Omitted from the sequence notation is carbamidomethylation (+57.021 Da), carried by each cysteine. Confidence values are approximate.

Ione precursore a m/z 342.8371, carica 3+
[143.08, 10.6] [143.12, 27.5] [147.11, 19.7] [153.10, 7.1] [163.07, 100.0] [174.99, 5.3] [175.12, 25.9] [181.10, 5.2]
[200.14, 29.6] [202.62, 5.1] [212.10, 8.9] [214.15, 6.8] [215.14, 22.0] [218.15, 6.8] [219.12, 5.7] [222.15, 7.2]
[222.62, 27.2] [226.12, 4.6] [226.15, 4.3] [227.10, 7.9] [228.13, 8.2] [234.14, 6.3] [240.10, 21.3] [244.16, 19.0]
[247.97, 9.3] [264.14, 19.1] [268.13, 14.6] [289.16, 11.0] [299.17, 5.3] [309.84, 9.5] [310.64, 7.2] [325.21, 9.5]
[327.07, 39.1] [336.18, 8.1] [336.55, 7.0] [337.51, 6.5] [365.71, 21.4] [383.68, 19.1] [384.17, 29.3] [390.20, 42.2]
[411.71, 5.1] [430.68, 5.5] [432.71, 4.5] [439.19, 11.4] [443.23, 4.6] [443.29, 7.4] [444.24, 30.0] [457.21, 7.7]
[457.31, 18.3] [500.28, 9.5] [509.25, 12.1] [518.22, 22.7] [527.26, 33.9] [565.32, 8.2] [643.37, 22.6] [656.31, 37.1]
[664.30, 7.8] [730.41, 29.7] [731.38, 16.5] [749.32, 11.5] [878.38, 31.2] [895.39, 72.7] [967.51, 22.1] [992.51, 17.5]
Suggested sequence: LEQEHTNR (prob. 0.99)
Mods: none
Calculated monoisotopic mass: 1025.4890 Da
Bonds covered: 6 of 7
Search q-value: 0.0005
Protein's organism: Homo sapiens
Residues whose order the peaks leave open: E2-Q3
Annotation:
ion	m/z
y7-H2O	895.39
y3	390.20
y5	656.31
y4	527.26
y6-NH3++	384.17
y1	175.12
a2	215.14
y4++	264.14
y6-H2O++	383.68
y4-H2O	509.25
y2	289.16
y7++	457.21

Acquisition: Origin (species): Homo sapiens. Recorded for this sample: material: kidney glomeruli (laser-microdissected, FFPE biopsy); clinical group: control (time zero kidney transplant). The proteins were cleaved with trypsin. Acquired on Q Exactive.